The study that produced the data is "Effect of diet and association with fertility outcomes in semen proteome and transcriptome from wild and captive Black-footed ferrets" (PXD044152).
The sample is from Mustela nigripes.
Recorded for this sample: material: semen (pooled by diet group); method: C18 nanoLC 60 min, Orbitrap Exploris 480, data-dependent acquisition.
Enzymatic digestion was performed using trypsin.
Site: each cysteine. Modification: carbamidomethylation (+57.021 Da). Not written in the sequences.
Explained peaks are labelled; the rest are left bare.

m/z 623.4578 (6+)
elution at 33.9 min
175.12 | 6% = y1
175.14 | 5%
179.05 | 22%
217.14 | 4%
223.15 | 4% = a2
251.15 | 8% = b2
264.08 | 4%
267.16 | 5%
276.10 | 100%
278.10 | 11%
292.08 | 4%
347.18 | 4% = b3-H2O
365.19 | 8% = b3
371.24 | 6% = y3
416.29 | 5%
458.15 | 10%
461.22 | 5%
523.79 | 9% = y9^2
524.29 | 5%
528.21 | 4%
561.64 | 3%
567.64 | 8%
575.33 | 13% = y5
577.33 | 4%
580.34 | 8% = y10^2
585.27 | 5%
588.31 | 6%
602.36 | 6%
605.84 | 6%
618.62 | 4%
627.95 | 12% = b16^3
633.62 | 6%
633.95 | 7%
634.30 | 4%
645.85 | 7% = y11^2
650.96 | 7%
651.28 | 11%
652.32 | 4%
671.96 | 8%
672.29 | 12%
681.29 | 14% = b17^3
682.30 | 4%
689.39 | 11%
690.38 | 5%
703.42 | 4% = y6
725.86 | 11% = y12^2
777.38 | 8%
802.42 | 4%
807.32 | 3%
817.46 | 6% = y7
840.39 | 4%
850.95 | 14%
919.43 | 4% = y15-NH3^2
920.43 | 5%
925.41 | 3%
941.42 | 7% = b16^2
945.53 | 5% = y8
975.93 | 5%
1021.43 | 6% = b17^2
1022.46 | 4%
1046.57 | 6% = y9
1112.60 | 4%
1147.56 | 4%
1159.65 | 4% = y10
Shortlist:
1) HLNPVCGTDHRTYSNECMLCMLTQNKGFPVR [90%]
Matched intensity: 29%; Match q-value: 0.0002; Measured neutral mass: 3734.703 Da